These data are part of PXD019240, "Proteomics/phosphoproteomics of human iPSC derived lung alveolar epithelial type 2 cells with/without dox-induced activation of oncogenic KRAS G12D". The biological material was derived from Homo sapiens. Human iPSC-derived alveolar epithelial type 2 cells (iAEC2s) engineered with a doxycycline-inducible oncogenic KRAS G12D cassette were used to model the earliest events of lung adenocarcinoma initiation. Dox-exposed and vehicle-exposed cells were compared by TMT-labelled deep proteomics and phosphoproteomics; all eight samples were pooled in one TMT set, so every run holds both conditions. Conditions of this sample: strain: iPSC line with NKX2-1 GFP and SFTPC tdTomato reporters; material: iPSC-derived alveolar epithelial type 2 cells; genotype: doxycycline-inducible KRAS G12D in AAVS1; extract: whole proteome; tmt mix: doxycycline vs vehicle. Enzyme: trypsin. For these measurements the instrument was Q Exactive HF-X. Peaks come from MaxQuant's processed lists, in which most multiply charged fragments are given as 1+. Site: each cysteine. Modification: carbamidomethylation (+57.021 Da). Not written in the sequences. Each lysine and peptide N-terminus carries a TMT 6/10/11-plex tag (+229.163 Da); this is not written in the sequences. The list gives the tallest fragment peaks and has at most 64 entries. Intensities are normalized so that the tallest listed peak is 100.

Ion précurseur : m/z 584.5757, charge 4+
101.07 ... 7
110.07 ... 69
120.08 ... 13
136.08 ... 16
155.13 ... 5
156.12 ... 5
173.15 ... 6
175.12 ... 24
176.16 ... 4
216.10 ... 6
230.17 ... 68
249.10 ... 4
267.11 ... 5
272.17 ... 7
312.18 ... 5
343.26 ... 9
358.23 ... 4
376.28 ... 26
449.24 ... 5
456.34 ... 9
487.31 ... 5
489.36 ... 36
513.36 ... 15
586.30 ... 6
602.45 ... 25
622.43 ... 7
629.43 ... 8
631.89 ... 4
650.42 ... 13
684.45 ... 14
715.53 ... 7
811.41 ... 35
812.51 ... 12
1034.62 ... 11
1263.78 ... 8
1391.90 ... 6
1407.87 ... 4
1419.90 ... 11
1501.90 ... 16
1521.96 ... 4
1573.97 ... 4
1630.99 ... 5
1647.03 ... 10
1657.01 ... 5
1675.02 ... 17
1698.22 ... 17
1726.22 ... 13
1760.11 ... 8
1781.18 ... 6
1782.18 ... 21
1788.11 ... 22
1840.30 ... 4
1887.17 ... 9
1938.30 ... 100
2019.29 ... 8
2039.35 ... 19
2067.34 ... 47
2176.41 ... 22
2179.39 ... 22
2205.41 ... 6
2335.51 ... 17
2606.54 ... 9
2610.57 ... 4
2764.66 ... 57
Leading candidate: LLEVQVATGGVIDPQHHHR
P(correct): 99%
Formula: C100[13C]4H168N31[15N]O29
Calculated mass: 2334.2760 Da
Intensity explained: 26%
Source protein: Epiplakin (EPPK1, P58107)
Location: 2006-2024
Species: Homo sapiens
Observed mass: 2334.274 Da
Order not shown by the fragments: E3-V4, V6-D13, P14-Q15
Interpreted peaks: imm Q (101.07), imm H (110.07), y(1) (175.12), whole tag (230.17), y(2) (312.18), b(1) (343.26), y(3) (449.24), b(2) (456.34), y(4) (586.30), b(4) (684.45), y(6) (811.41), b(5) (812.51)